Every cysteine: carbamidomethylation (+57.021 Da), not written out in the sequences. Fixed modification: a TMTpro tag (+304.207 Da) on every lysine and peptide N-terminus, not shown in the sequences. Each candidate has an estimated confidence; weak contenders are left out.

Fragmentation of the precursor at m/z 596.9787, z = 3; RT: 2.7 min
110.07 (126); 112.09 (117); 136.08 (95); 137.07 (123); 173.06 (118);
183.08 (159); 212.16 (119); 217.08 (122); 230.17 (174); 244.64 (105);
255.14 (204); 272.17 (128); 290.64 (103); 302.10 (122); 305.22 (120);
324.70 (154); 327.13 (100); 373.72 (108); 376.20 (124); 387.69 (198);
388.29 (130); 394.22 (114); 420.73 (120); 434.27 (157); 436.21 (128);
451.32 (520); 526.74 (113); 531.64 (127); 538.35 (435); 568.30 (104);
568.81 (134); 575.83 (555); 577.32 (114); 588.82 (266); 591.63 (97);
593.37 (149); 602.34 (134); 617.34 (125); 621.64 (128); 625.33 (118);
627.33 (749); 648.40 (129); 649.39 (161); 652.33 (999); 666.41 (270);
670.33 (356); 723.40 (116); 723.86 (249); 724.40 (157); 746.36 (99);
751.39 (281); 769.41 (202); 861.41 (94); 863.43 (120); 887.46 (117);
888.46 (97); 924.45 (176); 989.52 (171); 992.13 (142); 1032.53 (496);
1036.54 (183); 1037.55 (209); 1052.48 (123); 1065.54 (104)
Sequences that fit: unidentified

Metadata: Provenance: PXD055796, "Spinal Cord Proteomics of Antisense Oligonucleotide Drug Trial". The sample material stems from Homo sapiens. The sample was digested using trypsin. Mass spectrometer: Orbitrap Astral. Fragmentation method: HCD.